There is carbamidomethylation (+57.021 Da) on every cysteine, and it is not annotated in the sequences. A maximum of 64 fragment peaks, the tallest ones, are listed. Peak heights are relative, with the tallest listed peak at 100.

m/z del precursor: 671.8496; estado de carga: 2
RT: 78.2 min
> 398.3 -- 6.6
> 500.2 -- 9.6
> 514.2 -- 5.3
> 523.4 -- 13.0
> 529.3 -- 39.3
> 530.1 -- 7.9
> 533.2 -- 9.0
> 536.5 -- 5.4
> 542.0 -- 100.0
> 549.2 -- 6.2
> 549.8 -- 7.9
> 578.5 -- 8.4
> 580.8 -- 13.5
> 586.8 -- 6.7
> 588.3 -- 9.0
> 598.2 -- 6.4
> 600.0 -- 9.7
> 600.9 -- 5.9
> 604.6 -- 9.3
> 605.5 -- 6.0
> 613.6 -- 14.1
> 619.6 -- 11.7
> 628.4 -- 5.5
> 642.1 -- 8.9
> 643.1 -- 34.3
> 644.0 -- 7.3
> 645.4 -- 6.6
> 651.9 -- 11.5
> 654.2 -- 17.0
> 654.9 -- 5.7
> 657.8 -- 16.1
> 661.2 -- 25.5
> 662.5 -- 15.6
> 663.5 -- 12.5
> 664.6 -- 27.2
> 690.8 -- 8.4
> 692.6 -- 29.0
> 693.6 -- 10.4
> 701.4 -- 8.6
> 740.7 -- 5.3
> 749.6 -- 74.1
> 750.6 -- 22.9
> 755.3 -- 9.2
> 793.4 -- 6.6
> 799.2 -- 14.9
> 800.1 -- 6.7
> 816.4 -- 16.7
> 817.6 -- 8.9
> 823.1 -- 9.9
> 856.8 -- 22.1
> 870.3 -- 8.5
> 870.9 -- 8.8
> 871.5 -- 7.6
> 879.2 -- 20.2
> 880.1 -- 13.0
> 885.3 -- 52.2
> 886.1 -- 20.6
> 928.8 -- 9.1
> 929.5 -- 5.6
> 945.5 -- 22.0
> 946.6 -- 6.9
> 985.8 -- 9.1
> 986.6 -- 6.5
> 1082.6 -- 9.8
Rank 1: FIHEDIWNIR
Estimated confidence: confident, 99%
Mods: none | Formula: C63H91N17O16 | Calculated mass: 1341.6830 Da | Mass error: +1.2 ppm | Explained intensity: 21% | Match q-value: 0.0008 | Species: Homo sapiens | Neutral mass: 1341.685 Da | Peptide ends: one end was not made by the enzyme
Peak assignments: 398.3: b(3)+, 542.0: y(8)++, 588.3: y(4)+, 598.2: y(9)++, 642.1: b(5)+, 701.4: y(5)+, 755.3: b(6)+, 816.4: y(6)+, 945.5: y(7)+, 946.6: y(7)+ 13C, 1082.6: y(8)+

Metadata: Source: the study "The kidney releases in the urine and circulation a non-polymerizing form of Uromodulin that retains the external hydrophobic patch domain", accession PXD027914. Species: Homo sapiens. Experimental condition: method: Orbitrap Fusion Lumos, trypsin digest, CID. Digestion protease: trypsin. Acquired with CID fragmentation. Fragment masses are of low resolution, good to about 0.5 m/z.